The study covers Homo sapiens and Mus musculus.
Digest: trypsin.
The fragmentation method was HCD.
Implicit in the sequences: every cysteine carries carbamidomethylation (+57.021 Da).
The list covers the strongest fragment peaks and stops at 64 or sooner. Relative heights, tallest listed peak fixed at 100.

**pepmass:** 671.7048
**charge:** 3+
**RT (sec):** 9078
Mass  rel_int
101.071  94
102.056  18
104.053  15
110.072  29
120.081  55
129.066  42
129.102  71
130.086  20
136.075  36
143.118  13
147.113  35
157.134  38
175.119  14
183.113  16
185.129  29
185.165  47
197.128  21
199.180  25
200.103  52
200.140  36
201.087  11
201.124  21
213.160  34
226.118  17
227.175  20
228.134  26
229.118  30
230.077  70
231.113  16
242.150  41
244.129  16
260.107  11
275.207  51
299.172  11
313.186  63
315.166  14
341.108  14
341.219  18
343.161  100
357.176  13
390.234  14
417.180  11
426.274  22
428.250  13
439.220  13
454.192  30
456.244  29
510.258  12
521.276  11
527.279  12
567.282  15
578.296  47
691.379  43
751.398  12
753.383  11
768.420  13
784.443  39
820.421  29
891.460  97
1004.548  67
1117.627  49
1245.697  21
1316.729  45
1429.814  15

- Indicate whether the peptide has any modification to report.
  Modifications to report: none.

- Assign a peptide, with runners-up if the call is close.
  * GALDNLLAQLIAELGMDKK (prob. 99%)

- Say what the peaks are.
  a2 101.071
imm(E) 102.056
imm(M) 104.053
b2 129.066
y1-H2O 129.102
y1-NH3 130.086
y1 147.113
internal AL-CO 157.134
internal AL 185.129
internal LL-CO 199.180
internal AQ 200.103
internal NL-CO 200.140
internal AE 201.087
internal LD-CO 201.124
internal LL 227.175
internal NL 228.134
internal LD 229.118
internal DN 230.077
b3 242.150
internal DK 244.129
y2 275.207
internal LAQ 313.186
internal NLL 341.219
internal LDN 343.161
b4 357.176
y3 390.234
internal LGMD 417.180
b5-NH3 454.192
internal LDNL 456.244
y4 521.276
b6-NH3 567.282
y5 578.296
y6 691.379
b8-NH3 751.398
b8 768.420
y7 820.421
y8 891.460
y9 1004.548
y10 1117.627
y11 1245.697
y12 1316.729
y13 1429.814

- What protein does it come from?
  E3 ubiquitin-protein ligase UBR4 (Ubr4, A2AN08, Mus musculus), residues 3016 to 3034.

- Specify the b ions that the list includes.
  b2, b3, b4 and b8.

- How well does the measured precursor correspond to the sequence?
  Taking 671.7065 as the calculated m/z, the error equals -2.5 ppm.